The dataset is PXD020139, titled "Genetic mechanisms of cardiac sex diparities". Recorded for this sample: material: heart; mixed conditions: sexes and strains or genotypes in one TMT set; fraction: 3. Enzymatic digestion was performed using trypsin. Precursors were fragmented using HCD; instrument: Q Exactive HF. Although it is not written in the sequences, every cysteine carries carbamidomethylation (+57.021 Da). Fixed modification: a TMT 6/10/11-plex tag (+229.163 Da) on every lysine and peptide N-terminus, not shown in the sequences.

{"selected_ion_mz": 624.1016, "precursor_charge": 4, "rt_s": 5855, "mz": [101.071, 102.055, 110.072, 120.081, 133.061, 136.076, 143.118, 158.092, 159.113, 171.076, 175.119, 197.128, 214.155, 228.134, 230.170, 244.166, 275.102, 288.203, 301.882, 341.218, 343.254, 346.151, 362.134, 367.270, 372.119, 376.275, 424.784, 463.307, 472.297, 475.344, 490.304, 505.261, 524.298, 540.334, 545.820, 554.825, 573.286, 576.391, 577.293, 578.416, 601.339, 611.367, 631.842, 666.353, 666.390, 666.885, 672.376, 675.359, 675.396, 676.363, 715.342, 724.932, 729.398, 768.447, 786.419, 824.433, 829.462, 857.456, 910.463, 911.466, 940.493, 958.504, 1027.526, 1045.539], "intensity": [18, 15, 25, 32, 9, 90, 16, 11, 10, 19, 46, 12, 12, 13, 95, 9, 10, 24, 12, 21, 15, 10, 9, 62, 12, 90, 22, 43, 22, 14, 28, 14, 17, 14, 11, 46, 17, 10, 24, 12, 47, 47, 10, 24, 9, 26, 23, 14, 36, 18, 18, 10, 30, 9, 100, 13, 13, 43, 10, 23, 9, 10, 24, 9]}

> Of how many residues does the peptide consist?
17 residues.

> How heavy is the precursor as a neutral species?
The neutral mass is 2492.377 Da, from (m/z − 1.00728) × 4.

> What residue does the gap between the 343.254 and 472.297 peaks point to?
The gap is 129.043, which matches glutamate (E), residue mass 129.043.

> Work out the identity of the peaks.
376.275 (y1), 367.270 (y2++), 424.784 (y3++), 490.304 (y4++), 554.825 (y5++), 611.367 (y6++), 675.396 (y7++), 724.932 (y8++), 768.447 (y9++), 343.254 (b1), 472.297 (b2), 601.339 (b3), 672.376 (b4), 729.398 (b5), 786.419 (b6), 857.456 (b7), 958.504 (b8), 1045.539 (b9), 545.820 (y5-H2O++), 666.390 (y7-H2O++), 666.885 (y7-NH3++), 940.493 (b8-H2O), 1027.526 (b9-H2O), 829.462 (a7), 228.134 (internal VQ), 341.218 (internal VQI), 101.071 (Imm-Q), 102.055 (Imm-E), 230.170 (whole tag)

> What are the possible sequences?
* LEEAGGATSVQIEMN[+0.9840]KK - 98%

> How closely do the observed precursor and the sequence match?
The calculated m/z comes out at 624.1014, for an error of +0.3 ppm.

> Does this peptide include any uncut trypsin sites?
1, C-terminal to K16.

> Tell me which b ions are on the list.
b1, b2, b3, b4, b5, b6, b7, b8 and b9.